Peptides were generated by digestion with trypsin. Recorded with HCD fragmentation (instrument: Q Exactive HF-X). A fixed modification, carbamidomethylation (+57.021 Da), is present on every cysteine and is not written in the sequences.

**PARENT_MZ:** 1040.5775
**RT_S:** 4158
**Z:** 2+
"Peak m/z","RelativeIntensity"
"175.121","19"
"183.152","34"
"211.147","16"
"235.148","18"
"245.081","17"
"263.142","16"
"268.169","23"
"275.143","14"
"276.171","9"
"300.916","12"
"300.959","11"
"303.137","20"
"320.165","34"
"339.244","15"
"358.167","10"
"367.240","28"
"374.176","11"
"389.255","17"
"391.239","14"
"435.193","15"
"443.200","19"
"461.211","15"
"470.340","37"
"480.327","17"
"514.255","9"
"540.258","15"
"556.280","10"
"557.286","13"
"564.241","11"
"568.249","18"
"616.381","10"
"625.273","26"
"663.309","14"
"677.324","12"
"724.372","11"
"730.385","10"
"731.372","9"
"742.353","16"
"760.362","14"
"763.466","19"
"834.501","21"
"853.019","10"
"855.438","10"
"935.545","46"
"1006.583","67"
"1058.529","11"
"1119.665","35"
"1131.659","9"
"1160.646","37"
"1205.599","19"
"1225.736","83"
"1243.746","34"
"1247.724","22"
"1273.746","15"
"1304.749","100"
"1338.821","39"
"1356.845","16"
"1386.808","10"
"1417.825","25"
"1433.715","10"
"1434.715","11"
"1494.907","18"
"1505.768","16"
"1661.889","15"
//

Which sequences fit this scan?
{"VYGVDEIGQLATAFNILTR": "near certain, 99%"}

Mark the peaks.
175.121 = y1, 235.148 = a2, 263.142 = b2, 276.171 = y2, 320.165 = b3, 358.167 = DEI internal, 389.255 = y3, 435.193 = YGVD internal, 616.381 = y5, 663.309 = b6, 763.466 = y6, 834.501 = y7, 935.545 = y8, 1006.583 = y9, 1119.665 = y10, 1247.724 = y11, 1304.749 = y12, 1417.825 = y13, 1661.889 = y15

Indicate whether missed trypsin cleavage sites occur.
It has none.

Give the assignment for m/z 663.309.
Ion: b6. m/z: 663.309. Corresponds to the first 6 residues (VYGVDE), charge 1+.